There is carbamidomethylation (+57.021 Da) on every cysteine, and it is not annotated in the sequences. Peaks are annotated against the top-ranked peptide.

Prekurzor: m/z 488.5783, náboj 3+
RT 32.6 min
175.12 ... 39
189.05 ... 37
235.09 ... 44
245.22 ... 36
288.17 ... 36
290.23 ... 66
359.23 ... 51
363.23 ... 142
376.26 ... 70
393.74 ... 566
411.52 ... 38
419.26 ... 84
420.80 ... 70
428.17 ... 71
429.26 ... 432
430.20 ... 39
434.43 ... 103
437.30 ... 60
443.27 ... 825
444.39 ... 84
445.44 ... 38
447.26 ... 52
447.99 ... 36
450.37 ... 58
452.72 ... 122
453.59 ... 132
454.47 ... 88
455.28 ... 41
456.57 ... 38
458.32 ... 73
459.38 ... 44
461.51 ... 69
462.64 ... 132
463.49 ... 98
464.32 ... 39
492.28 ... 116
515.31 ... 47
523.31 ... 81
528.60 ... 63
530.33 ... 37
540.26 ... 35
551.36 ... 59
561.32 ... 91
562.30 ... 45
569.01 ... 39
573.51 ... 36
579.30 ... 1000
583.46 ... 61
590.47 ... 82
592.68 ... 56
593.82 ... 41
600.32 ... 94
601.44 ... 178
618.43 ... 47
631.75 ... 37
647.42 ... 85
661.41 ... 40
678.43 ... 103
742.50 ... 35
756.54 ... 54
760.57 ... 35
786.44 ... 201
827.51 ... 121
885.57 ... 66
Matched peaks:
* 175.12 = y1 +R
* 363.23 = y3 +TS
* 492.28 = y4 +E
* 579.30 = y5 +S
* 678.43 = y6 +V
* 523.31 = y9²⁺ +PNK(+27.99)
* 601.44 = y10²⁺ +R
* 419.26 = b3 +DFR
* 786.44 = b6 +PNK(+27.99)
* 393.74 = b6²⁺
* 885.57 = b7 +V
* 443.27 = b7²⁺
* 551.36 = b9²⁺ +SE
* 561.32 = y5-H2O
* 434.43 = b7-H2O²⁺
Top candidate: DFRPNK(+27.99)VSETSR
Probability correct: 55%
Close rivals: (+27.99)-DFRPNKVSETSR, 30%
The site of the modification is ambiguous.
Measured neutral mass: 1462.713 Da

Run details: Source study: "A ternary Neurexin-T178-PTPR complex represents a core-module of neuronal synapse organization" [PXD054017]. The study covers Mus musculus and Rattus norvegicus. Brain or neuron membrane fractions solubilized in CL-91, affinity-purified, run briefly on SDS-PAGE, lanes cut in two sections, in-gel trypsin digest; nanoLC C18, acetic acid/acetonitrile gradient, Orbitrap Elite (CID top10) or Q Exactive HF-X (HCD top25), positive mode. Peptides were generated by digestion with trypsin. Fragmentation: CID. MS2 resolution: low (0.5 m/z tolerance).